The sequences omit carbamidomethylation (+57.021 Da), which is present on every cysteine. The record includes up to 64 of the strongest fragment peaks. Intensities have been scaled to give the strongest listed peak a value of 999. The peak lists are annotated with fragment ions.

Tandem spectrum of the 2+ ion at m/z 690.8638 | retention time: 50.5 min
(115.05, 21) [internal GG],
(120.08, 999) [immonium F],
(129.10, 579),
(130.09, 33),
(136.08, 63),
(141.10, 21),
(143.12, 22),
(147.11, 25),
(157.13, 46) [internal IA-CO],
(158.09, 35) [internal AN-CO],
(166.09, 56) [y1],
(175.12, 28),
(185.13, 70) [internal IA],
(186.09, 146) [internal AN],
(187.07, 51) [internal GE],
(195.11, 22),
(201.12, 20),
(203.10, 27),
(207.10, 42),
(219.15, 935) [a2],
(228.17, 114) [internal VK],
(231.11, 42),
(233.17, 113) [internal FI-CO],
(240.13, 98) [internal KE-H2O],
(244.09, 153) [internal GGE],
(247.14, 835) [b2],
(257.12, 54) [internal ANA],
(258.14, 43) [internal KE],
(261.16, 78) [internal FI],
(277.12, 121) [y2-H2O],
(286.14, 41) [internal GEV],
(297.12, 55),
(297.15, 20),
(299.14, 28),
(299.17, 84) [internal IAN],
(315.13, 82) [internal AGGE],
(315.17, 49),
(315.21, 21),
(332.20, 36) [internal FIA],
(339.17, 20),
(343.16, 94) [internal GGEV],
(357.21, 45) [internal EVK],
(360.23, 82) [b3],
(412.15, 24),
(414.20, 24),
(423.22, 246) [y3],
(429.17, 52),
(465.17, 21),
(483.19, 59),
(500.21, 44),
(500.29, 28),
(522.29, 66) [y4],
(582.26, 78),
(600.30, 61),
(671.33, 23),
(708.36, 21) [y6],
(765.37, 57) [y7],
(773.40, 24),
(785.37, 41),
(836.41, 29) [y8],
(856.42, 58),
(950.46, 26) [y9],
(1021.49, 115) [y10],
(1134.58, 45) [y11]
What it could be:
1. VFIANAGGEVKEF: 99%
Mods: none
Elemental formula: C64H97N15O19
Theoretical neutral mass: 1379.7085 Da
Matched intensity: 75%
Backbone bonds with an ion: 9 of 12
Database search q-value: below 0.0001
Protein match: Ribose-5-phosphate isomerase A (rpiA, A0A0B7H081)

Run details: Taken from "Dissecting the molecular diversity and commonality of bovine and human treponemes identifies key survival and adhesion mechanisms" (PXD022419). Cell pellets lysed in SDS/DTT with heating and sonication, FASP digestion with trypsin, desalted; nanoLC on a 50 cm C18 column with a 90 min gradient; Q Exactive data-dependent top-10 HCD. Recorded for this sample: material: cell pellet. For digestion, trypsin was used. Instrument of acquisition: Q Exactive.